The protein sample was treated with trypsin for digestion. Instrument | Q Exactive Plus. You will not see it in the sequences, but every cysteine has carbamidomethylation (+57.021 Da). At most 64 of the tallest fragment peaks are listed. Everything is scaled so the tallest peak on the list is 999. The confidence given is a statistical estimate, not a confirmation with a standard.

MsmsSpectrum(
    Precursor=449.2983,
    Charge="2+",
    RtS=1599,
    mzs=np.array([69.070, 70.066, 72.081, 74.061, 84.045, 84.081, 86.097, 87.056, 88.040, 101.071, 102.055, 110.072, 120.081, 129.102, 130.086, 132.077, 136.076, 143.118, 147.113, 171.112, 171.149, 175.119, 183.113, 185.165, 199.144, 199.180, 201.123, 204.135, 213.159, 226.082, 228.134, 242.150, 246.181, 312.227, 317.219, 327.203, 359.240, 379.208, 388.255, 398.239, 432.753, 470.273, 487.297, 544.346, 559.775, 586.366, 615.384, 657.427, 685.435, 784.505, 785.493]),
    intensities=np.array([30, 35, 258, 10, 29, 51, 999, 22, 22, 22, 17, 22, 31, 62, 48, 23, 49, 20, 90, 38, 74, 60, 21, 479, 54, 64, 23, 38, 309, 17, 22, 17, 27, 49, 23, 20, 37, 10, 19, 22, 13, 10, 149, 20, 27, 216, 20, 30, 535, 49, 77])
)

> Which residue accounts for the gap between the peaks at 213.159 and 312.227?
The spacing of 99.068 matches valine (V), whose residue mass is 99.068.

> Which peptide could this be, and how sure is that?
IVVVQAIR (prob. 0.99)

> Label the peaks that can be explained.
72.08 → imm V
84.05 → imm Q-NH3
86.10 → imm L/I
101.07 → imm Q
171.15 → internal-VV-CO
175.12 → y1
185.17 → a2
199.14 → internal-VV
213.16 → b2
228.13 → internal-VQ
312.23 → b3
327.20 → internal-VVQ
359.24 → y3
398.24 → internal-VVQA
470.27 → y4-NH3
487.30 → y4
586.37 → y5
685.44 → y6
784.51 → y7

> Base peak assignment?
It is imm L/I at m/z 86.097: the immonium ion of leucine or isoleucine.

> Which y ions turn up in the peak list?
y1, y3, y4, y5, y6 and y7.

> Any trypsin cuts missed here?
None present.